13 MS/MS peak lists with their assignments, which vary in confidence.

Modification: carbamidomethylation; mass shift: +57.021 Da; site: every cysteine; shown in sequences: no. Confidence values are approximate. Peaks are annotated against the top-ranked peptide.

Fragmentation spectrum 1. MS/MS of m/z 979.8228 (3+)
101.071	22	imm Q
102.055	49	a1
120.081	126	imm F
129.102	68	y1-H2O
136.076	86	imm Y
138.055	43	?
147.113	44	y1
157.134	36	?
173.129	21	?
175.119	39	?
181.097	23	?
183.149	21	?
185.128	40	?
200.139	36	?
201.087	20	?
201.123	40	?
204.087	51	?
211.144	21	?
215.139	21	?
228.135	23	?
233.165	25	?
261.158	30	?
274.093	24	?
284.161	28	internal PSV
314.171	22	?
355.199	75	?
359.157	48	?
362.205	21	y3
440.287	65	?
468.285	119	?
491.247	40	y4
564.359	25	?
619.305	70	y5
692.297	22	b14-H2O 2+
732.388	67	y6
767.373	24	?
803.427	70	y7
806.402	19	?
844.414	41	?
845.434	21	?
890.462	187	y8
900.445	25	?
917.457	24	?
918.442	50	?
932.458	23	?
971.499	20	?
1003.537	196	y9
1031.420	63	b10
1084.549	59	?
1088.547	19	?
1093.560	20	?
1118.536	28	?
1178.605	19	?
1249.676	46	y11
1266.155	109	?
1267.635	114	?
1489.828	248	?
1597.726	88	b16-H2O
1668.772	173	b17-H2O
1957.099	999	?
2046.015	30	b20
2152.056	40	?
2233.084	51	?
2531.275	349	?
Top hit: EMVGGYHGAEPSVSLTAFVLSALQESQK isolated at M+2
Match probability: 0.90
Modified residues: none; Elemental formula: C129H203N33O43S; Theoretical neutral mass: 2934.4433 Da; Backbone bonds with an ion: 10 of 27

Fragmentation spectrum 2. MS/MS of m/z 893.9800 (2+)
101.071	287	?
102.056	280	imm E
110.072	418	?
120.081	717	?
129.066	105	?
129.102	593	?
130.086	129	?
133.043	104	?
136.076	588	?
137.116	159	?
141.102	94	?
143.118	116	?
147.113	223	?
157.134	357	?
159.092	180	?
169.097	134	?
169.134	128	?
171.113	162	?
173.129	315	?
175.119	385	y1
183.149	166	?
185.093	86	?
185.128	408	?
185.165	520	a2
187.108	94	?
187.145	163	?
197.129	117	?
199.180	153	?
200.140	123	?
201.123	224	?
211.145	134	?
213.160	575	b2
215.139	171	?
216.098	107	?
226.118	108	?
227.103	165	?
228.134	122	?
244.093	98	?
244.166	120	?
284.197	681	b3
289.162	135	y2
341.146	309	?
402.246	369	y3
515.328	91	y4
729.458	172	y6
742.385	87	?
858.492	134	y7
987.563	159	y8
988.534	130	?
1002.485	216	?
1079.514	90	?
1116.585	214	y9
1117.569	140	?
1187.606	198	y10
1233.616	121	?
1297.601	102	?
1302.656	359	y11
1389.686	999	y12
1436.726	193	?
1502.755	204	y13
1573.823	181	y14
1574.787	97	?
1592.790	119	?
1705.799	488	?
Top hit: VIALSDAEEETLIINR isolated at M+1
Match probability: 0.99
Modified residues: none; Elemental formula: C77H132N20O28; Theoretical neutral mass: 1784.9520 Da; Backbone bonds with an ion: 13 of 15; Taxon: Gallus gallus

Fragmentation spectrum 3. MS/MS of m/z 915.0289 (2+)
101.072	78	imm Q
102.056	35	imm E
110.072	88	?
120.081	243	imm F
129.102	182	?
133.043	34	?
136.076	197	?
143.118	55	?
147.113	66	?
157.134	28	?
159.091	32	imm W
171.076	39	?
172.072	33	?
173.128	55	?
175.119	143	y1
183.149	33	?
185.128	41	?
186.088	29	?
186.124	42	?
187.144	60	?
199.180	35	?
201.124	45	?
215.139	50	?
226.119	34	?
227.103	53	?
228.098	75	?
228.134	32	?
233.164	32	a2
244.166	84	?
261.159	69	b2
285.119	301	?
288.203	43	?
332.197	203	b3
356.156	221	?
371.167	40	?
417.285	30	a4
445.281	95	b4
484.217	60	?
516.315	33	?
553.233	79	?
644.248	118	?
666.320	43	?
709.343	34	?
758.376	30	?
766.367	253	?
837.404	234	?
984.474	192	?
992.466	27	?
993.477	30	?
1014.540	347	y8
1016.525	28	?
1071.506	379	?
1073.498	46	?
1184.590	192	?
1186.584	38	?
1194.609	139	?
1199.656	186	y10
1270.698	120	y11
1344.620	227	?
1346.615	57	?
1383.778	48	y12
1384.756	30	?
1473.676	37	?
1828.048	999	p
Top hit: IFALLAGKPVWQLSER isolated at M+1
Match probability: 0.90
Modified residues: none; Elemental formula: C87H138N22O21; Theoretical neutral mass: 1827.0407 Da; Backbone bonds with an ion: 7 of 15; Taxon: Gallus gallus

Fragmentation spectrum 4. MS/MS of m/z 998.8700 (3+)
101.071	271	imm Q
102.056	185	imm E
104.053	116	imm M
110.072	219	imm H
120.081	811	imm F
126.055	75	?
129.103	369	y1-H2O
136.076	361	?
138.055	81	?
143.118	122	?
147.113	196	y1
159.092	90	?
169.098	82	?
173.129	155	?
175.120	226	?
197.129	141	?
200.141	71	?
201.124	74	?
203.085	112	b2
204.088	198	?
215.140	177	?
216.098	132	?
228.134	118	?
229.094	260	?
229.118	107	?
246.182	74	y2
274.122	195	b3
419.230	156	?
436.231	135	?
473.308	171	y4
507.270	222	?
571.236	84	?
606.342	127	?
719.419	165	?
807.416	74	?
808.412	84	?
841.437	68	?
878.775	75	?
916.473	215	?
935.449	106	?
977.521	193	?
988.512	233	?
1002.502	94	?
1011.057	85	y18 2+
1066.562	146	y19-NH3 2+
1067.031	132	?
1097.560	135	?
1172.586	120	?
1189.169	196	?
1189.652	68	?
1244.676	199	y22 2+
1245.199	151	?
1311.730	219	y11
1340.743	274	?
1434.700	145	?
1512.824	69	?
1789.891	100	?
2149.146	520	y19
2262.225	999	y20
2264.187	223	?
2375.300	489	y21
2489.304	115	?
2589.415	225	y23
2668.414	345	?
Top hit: MAAMTLLIQDSAVHSLHFVENLVNLVK isolated at M+1
Match probability: 0.45
Next best: MAAMTLLIQDSAVHSLHFVENLVNIVK isolated at M+1 [0.45]

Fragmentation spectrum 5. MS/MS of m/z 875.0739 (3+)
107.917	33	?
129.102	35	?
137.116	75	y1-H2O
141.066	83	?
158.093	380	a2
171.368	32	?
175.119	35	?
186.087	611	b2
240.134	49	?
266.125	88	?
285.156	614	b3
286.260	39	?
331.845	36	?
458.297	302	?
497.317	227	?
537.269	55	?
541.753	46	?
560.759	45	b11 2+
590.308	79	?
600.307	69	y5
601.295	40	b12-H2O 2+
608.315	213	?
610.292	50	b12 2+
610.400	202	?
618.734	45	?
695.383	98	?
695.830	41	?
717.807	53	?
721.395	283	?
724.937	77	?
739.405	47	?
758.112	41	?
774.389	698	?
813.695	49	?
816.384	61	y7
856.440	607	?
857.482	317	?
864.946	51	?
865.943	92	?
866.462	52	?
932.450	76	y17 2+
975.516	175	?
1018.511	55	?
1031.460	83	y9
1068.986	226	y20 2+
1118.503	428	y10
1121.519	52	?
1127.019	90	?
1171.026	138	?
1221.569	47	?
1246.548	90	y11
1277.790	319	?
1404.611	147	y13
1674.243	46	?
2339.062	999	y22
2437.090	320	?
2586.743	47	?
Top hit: NAVSDTGDK[+8.0142]HSVSAQSSQTDTEQSK[+8.0142]
Match probability: 0.90
Modified residues: a heavy SILAC label on K9 and a heavy SILAC label on K25; Elemental formula: C90[13C]12H167N29[15N]4O47; Theoretical neutral mass: 2622.1976 Da; Backbone bonds with an ion: 11 of 24; Taxon: Gallus gallus

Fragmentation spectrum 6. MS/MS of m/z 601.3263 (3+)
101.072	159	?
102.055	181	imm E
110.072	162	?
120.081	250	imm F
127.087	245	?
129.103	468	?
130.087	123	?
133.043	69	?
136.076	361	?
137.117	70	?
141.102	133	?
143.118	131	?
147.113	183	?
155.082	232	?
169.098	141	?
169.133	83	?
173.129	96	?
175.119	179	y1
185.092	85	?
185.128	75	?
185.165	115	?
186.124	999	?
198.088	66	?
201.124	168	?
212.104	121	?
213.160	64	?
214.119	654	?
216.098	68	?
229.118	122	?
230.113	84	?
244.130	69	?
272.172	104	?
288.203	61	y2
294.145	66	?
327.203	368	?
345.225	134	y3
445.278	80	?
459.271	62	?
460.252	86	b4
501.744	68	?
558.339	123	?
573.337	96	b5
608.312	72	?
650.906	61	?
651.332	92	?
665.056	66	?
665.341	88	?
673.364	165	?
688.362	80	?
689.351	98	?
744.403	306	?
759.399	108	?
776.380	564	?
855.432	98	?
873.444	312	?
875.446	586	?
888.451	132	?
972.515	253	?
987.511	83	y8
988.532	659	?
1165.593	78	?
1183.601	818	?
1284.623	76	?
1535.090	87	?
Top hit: KSPFLPGSIREEN[+0.9840]GIR isolated at M+1
Match probability: 0.65
Next best: KSPFLPGSIREENGIR isolated at M+2 [0.25]; something unlisted [0.10]
Taxon: Gallus gallus

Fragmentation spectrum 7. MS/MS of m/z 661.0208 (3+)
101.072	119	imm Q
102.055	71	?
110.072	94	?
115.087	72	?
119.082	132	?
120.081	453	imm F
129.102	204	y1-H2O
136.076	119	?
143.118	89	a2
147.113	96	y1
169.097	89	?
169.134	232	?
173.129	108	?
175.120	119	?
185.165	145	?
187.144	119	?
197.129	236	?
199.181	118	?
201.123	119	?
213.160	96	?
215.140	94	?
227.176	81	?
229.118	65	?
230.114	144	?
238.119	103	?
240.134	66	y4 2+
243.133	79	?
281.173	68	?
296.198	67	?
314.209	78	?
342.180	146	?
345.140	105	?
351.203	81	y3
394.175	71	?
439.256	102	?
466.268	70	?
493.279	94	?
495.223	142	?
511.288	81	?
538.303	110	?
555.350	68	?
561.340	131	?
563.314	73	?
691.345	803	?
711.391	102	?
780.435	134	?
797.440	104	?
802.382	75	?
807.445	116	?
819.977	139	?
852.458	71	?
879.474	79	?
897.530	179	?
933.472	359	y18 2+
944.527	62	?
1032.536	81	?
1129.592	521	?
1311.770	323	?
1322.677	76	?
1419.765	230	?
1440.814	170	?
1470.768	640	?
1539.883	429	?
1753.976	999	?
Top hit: LGMTAGRLQ[+0.9840]SGVNTLQGFK isolated at M+2
Match probability: 0.30
Next best: LGMTAGRLQSGVN[+0.9840]TLQGFK isolated at M+2 [0.05]; something unlisted [0.65]

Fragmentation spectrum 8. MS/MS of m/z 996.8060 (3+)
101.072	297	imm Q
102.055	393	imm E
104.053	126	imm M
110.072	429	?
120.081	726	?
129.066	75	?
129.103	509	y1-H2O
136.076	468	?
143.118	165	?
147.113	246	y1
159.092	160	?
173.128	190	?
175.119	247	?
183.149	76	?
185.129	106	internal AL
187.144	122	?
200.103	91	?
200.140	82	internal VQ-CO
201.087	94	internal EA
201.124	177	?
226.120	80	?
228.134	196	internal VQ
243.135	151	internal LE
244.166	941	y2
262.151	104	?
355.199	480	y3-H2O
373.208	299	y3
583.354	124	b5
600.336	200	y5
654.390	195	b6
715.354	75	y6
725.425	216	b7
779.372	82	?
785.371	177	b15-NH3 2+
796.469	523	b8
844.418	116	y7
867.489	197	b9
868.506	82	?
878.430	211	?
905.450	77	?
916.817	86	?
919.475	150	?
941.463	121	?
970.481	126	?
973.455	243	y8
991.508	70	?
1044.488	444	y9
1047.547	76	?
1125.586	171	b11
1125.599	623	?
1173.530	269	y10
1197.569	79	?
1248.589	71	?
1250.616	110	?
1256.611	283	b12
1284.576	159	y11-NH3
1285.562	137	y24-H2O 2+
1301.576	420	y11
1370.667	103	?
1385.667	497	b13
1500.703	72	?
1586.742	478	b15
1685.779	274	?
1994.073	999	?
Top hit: RLEALAAAAEEMENSVQEAEEN[+0.9840]NIEPK isolated at M+2
Match probability: 0.85
Next best: something unlisted [0.15]
Modified residues: deamidation on N22; Elemental formula: C123H200N34O50S; Theoretical neutral mass: 2985.3873 Da; Backbone bonds with an ion: 19 of 26; Taxon: Gallus gallus

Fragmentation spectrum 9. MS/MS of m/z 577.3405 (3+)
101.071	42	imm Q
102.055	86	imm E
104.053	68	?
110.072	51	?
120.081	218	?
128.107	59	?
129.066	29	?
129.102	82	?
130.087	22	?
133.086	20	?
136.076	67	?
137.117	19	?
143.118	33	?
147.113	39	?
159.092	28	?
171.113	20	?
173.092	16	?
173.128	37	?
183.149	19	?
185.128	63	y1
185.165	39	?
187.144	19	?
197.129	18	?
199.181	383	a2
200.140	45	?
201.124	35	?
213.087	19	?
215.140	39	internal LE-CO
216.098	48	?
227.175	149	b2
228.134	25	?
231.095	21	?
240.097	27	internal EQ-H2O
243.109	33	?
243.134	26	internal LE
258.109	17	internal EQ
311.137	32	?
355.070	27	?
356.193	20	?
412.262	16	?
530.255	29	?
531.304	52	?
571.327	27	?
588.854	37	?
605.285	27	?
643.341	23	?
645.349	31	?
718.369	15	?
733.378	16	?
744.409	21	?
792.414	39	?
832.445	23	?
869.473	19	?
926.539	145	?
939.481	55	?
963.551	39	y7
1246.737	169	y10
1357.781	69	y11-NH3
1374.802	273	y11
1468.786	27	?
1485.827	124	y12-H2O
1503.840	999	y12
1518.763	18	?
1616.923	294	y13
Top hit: LLEQALVIEEQLR[+10.0083]R[+10.0083]
Match probability: 0.45
Next best: something unlisted [0.55]

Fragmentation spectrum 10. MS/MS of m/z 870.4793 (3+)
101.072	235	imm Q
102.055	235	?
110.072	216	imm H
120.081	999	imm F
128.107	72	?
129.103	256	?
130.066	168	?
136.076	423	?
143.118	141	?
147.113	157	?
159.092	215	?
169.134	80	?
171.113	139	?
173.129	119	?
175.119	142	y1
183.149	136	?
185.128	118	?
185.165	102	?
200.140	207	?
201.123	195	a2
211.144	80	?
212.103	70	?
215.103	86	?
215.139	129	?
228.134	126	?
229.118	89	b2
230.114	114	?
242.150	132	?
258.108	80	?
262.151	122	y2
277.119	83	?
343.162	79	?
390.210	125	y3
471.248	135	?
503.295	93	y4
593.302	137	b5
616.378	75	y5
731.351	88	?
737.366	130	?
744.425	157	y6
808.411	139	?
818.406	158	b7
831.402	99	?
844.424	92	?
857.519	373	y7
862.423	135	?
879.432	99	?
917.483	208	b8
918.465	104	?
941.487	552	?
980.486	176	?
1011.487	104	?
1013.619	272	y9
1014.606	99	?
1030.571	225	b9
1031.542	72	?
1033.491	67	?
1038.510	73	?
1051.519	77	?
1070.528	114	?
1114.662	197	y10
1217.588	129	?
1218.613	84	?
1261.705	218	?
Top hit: DIIHNPQVLSTQFTGVLQLLQSR isolated at M+2
Match probability: 0.90
Next best: DIIHNPQVLSTQ[+0.9840]FTGVLQLLQSR isolated at M+1 [0.05]
Modified residues: none; Elemental formula: C116H191N33O35; Theoretical neutral mass: 2606.4180 Da; Backbone bonds with an ion: 14 of 22; Taxon: Gallus gallus

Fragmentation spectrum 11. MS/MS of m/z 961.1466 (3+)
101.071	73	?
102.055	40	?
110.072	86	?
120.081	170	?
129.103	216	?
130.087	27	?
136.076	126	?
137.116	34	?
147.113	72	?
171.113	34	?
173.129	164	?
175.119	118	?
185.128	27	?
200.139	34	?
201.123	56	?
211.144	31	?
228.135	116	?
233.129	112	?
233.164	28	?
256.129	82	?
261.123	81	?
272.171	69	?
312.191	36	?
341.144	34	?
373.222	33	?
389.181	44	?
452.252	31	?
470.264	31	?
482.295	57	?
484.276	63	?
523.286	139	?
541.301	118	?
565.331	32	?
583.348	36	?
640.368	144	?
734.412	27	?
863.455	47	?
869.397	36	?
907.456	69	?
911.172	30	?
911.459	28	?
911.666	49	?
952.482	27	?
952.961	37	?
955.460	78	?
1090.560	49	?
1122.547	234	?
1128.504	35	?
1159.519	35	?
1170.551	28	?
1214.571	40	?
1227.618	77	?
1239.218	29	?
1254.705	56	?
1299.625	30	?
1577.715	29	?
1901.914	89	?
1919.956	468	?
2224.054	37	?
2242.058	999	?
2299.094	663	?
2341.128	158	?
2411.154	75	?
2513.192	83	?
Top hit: no confident match

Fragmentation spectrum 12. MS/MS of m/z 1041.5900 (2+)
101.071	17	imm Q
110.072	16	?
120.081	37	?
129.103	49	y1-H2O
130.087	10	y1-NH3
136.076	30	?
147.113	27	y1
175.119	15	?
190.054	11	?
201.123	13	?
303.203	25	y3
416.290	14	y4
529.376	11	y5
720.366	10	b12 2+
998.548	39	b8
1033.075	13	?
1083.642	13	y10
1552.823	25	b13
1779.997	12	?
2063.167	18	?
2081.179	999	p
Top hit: LRDLVCQLPSEQLLLGVK isolated at M+1
Match probability: 0.90
Modified residues: only the fixed ones; Elemental formula: C92H161N25O27S; Theoretical neutral mass: 2080.1714 Da; Backbone bonds with an ion: 6 of 17; Taxon: Gallus gallus

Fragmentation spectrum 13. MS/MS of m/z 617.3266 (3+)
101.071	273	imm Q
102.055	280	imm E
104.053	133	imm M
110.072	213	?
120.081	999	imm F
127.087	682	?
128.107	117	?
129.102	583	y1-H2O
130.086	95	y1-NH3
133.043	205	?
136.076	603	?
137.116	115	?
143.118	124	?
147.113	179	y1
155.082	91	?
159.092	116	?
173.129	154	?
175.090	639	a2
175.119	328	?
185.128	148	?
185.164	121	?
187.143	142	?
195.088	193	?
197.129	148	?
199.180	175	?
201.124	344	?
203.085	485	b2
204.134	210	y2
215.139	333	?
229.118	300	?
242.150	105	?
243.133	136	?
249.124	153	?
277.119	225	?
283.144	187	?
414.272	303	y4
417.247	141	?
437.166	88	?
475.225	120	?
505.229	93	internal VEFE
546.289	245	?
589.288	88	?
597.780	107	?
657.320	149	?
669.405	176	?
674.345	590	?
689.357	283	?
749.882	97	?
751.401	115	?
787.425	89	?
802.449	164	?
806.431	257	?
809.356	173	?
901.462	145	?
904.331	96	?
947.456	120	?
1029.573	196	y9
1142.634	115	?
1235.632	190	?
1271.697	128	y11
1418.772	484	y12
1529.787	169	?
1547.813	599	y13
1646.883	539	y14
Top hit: AMVEFEIDLQKMPLGK isolated at M+1
Match probability: 0.99
Modified residues: none; Elemental formula: C83H137N19O24S2; Theoretical neutral mass: 1847.9525 Da; Backbone bonds with an ion: 8 of 15; Taxon: Gallus gallus

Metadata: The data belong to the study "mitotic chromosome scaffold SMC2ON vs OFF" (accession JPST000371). The origin of the sample is Gallus gallus. The study compares the protein composition of mitotic chromosome scaffolds from chicken cells with the condensin subunit SMC2 switched on or off. It uses SILAC labelling so that both conditions are mixed and quantified within the same runs. Mitotic chromosome scaffolds isolated from SILAC-labelled cells with SMC2 on or off, mixed, digested and analysed by LC-MS/MS with HCD on an LTQ Orbitrap Velos. Digestion of the proteins employed trypsin. Acquired on LTQ Orbitrap Velos.